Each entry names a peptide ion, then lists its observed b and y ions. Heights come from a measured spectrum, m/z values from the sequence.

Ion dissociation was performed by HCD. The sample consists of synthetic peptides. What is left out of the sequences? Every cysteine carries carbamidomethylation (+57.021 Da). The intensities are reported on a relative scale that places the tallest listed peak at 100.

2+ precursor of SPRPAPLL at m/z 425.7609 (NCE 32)
    mz 719.420 abund 25 b7
    mz 606.336 abund 2 b6
    mz 509.283 abund 100 b5
    mz 342.239 abund 2 y3
    mz 341.193 abund 5 b3
    mz 303.672 abund 8 b6(2+)
    mz 255.145 abund 6 b5(2+)
    mz 245.186 abund 2 y2
    mz 132.102 abund 18 y1

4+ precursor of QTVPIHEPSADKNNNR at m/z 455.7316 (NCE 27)
    mz 1015.492 abund 6 y9
    mz 831.407 abund 1 y7
    mz 760.370 abund 3 y6
    mz 746.369 abund 8 y13(2+)
    mz 697.842 abund 4 y12(2+)
    mz 645.343 abund 4 y5
    mz 641.300 abund 33 y11(2+)
    mz 588.288 abund 3 b11(2+)
    mz 572.771 abund 13 y10(2+)
    mz 530.938 abund 9 y14(3+)
    mz 517.248 abund 16 y4
    mz 508.249 abund 81 y9(2+)
    mz 497.915 abund 100 y13(3+)
    mz 465.564 abund 9 y12(3+)
    mz 459.723 abund 12 y8(2+)
    mz 427.869 abund 24 y11(3+)
    mz 416.207 abund 4 y7(2+)
    mz 403.205 abund 7 y3
    mz 380.688 abund 3 y6(2+)
    mz 339.169 abund 11 y9(3+)
    mz 329.182 abund 2 b3
    mz 323.175 abund 8 y5(2+)
    mz 230.114 abund 4 b2
    mz 175.119 abund 8 y1

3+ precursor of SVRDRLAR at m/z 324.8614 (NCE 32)
    mz 614.337 abund 14 b5
    mz 458.236 abund 25 b4
    mz 399.733 abund 7 b7(2+)
    mz 364.214 abund 32 b6(2+)
    mz 359.240 abund 68 y3
    mz 343.209 abund 20 b3
    mz 315.688 abund 48 y5(2+)
    mz 307.672 abund 39 b5(2+)
    mz 258.174 abund 93 y4(2+)
    mz 246.156 abund 66 y2
    mz 187.108 abund 20 b2
    mz 175.119 abund 100 y1

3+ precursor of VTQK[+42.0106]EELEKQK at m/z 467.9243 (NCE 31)
    mz 1073.584 abund 33 y8
    mz 903.478 abund 36 y7
    mz 774.436 abund 25 y6
    mz 757.373 abund 6 b6
    mz 651.849 abund 100 y10(2+)
    mz 645.393 abund 24 y5
    mz 628.330 abund 5 b5
    mz 601.325 abund 24 y9(2+)
    mz 537.295 abund 54 y8(2+)
    mz 532.309 abund 27 y4
    mz 499.287 abund 7 b4
    mz 452.243 abund 6 y7(2+)
    mz 403.266 abund 29 y3
    mz 387.721 abund 2 y6(2+)
    mz 323.200 abund 6 y5(2+)
    mz 275.171 abund 20 y2
    mz 201.123 abund 24 b2
    mz 147.113 abund 18 y1
    mz 138.089 abund 5 y2(2+)

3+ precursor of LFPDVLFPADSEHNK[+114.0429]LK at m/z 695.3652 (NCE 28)
    mz 1399.696 abund 9 y11
    mz 1252.628 abund 55 y10
    mz 1155.575 abund 5 y9
    mz 1084.538 abund 4 y8
    mz 986.002 abund 2 y16(2+)
    mz 969.511 abund 5 y7
    mz 912.949 abund 68 b15(2+)
    mz 912.468 abund 80 y15(2+)
    mz 882.479 abund 2 y6
    mz 863.942 abund 27 y14(2+)
    mz 806.428 abund 36 y13(2+)
    mz 756.894 abund 48 y12(2+)
    mz 753.437 abund 5 y5
    mz 700.352 abund 87 y11(2+)
    mz 626.818 abund 100 y10(2+)
    mz 616.378 abund 5 y4
    mz 578.291 abund 2 y9(2+)
    mz 572.308 abund 29 b5
    mz 542.773 abund 2 y8(2+)
    mz 502.335 abund 2 y3
    mz 485.259 abund 5 y7(2+)
    mz 473.239 abund 2 b4
    mz 377.222 abund 4 y5(2+)
    mz 261.160 abund 23 b2
    mz 260.197 abund 2 y2
    mz 147.113 abund 4 y1

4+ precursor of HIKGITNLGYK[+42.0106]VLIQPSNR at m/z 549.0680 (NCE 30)
    mz 1097.610 abund 3 b10
    mz 934.547 abund 2 b9
    mz 926.542 abund 2 y8
    mz 877.525 abund 2 b8
    mz 827.473 abund 17 y7
    mz 740.438 abund 19 b13(2+)
    mz 714.389 abund 43 y6
    mz 683.896 abund 53 b12(2+)
    mz 634.362 abund 51 b11(2+)
    mz 601.305 abund 52 y5
    mz 549.309 abund 44 b10(2+)
    mz 548.974 abund 3 y14(3+)
    mz 548.827 abund 9 y9(2+)
    mz 473.247 abund 100 y4
    mz 423.243 abund 20 b11(3+)
    mz 376.194 abund 5 y3
    mz 301.156 abund 1 y5(2+)
    mz 251.150 abund 6 b2
    mz 237.127 abund 8 y4(2+)
    mz 175.119 abund 3 y1

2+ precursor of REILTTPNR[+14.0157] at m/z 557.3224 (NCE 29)
    mz 957.536 abund 73 y8
    mz 925.510 abund 100 b8
    mz 828.494 abund 59 y7
    mz 715.410 abund 45 y6
    mz 714.414 abund 80 b6
    mz 613.367 abund 20 b5
    mz 602.326 abund 28 y5
    mz 512.319 abund 13 b4
    mz 501.278 abund 6 y4
    mz 400.230 abund 17 y3
    mz 399.235 abund 5 b3
    mz 286.151 abund 28 b2
    mz 189.135 abund 86 y1

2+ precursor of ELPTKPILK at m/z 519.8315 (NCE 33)
    mz 796.529 abund 60 y7
    mz 699.476 abund 21 y6
    mz 598.429 abund 14 y5
    mz 470.334 abund 34 y4
    mz 455.310 abund 4 y8(2+)
    mz 398.768 abund 100 y7(2+)
    mz 260.197 abund 9 y2
    mz 243.134 abund 8 b2
    mz 147.113 abund 16 y1

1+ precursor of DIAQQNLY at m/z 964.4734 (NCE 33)
    mz 783.400 abund 32 b7
    mz 670.315 abund 22 b6
    mz 556.273 abund 41 b5
    mz 537.267 abund 12 y4
    mz 428.214 abund 39 b4
    mz 300.155 abund 58 b3
    mz 295.165 abund 11 y2
    mz 229.118 abund 100 b2
    mz 182.081 abund 5 y1